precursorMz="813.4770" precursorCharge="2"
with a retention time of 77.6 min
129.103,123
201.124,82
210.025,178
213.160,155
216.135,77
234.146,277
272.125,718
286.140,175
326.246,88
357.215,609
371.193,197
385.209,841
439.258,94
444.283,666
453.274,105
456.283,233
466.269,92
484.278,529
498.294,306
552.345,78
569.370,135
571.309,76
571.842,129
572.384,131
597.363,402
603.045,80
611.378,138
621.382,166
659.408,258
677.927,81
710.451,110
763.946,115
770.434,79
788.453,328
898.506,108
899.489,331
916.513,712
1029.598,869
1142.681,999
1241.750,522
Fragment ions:
a2: 129.103
int(IS): 201.124
int(IV): 213.160
y2-H2O: 216.135
y2: 234.146
b3: 272.125
int(GDI): 286.140
int(IVL): 326.246
a4: 357.215
int(IQE): 371.193
b4: 385.209
y4: 444.283
a5: 456.283
b5-H2O: 466.269
b5: 484.278
a6: 569.370
y10(2+): 571.842
y5: 572.384
b6: 597.363
y11(2+): 621.382
y6: 659.408
y12(2+): 677.927
b7: 710.451
y14(2+): 763.946
y7: 788.453
y8-H2O: 898.506
y8-NH3: 899.489
y8: 916.513
y9: 1029.598
y10: 1142.681
y11: 1241.750
Best match: VGDIVLIQESKPISK, probability 99%
Molecular formula: C73H128N18O23 | Backbone bonds with an ion: 11 of 14 | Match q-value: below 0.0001 | Measured neutral mass: 1624.939 Da

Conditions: Proteolysis: trypsin. Run on Q Exactive.